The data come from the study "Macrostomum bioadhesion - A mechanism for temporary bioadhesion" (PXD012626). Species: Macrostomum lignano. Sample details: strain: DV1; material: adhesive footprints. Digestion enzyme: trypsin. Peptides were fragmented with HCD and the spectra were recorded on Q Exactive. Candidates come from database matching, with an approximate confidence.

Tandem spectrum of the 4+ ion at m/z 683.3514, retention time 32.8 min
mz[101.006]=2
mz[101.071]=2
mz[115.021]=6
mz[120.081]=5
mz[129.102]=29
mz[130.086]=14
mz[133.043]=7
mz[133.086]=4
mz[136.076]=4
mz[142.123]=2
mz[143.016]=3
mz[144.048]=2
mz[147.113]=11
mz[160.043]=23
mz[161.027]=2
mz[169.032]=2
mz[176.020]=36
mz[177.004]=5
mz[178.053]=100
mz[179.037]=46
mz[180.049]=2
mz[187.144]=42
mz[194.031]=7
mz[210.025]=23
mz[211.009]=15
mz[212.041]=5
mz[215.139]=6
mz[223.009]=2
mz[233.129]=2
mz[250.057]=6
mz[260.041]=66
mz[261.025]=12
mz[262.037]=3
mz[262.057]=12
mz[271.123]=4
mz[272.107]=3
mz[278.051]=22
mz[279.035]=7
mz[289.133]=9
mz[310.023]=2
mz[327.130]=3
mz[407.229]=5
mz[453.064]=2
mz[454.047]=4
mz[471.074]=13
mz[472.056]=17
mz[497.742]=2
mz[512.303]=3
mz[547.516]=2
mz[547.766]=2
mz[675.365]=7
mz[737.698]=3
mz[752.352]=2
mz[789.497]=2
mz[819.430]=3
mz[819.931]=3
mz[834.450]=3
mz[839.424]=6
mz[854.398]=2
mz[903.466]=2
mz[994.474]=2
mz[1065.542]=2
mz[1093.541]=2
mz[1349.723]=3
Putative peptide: TIYRVSNC[Carbamidomethyl]VC[Carbamidomethyl]KPNDSFIRIPYK (90%)
Calculated mass: 2729.3782 Da
Error: -0.6 ppm
Explained intensity: 25%
Bond coverage: 10 of 21
Neutral mass: 2729.376 Da
Matched peaks: 187.144 is a2, 129.102 is y1-H2O, 130.086 is y1-NH3, 147.113 is y1, 133.043 is C(cam) immonium, 675.365 is y11²⁺, 215.139 is b2, 839.424 is y20³⁺, 120.081 is F immonium, 407.229 is y3, 136.076 is Y immonium, 819.931 is y13²⁺ 13C, 819.430 is y13²⁺, 512.303 is y8²⁺, 834.450 is b7, 737.698 is b18³⁺, 1349.723 is y11, 1093.541 is b9, 789.497 is y6, 497.742 is b8²⁺, 994.474 is b8, 854.398 is b14²⁺